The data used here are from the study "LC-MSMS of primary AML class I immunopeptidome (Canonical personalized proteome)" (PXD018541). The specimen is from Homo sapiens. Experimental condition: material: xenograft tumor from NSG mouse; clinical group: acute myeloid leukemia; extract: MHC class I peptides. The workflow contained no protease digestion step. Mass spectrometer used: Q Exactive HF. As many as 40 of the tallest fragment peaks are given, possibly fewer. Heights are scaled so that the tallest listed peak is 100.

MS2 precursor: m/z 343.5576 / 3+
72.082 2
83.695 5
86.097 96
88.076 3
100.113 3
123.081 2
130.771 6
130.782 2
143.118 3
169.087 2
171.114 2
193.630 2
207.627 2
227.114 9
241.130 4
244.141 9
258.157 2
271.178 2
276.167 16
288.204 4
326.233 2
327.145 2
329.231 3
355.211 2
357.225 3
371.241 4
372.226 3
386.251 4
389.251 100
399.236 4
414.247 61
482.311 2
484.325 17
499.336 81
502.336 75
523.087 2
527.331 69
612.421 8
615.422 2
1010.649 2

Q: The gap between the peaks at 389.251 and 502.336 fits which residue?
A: With a residue mass of 113.084, leucine or isoleucine (L/I) matches the gap of 113.085.

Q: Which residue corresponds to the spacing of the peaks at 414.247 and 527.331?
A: The gap comes to 113.084. The residue that fits is leucine or isoleucine (L/I), residue mass 113.084.

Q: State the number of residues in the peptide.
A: 9 amino acid residues.

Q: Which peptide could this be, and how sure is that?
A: SRIGLLTRI
Estimated probability: 99%

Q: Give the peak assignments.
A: 86.097 is L/I immonium | 143.118 is internal IG-CO | 171.114 is internal IG | 207.627 is b4^2 | 227.114 is b2-NH3 | 244.141 is b2 | 258.157 is internal TR | 271.178 is y2-NH3 | 288.204 is y2 | 329.231 is a3 | 357.225 is b3 | 371.241 is y3-H2O | 372.226 is y3-NH3 | 386.251 is a4 | 389.251 is y3 | 414.247 is b4 | 484.325 is y4-H2O | 499.336 is a5 | 502.336 is y4 | 527.331 is b5 | 615.422 is y5